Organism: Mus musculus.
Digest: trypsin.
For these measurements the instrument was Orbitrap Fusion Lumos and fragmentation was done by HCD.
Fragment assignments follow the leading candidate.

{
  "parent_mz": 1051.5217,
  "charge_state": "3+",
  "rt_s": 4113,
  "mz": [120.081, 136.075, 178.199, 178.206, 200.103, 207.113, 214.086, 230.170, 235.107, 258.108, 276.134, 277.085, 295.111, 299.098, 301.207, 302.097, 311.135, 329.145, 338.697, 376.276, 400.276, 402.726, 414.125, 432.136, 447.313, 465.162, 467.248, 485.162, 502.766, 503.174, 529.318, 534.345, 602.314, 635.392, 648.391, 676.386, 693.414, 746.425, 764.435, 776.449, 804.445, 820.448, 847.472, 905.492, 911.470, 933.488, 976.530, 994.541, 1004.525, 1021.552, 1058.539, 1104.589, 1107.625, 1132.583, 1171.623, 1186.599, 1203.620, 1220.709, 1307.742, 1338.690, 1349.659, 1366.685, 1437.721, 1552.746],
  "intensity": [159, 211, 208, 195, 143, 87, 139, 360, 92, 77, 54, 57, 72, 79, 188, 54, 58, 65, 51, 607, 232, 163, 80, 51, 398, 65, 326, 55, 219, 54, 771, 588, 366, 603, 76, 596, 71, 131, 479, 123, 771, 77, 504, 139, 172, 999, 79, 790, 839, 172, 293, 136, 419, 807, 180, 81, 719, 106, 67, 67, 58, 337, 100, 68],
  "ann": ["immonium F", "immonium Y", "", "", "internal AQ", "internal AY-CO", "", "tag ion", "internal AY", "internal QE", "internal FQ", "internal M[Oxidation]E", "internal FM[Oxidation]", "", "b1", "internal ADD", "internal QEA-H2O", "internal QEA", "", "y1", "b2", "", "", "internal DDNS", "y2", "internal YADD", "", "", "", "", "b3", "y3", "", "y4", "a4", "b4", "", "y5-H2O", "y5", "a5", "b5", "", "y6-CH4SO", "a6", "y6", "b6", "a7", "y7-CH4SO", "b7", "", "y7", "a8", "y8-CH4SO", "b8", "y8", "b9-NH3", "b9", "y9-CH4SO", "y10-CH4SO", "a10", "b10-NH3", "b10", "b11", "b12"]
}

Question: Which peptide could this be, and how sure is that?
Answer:
- [TMT6plex]-AVEFQEAQAYADDNSLLFM[Oxidation]ETSAK[TMT6plex], probability 0.99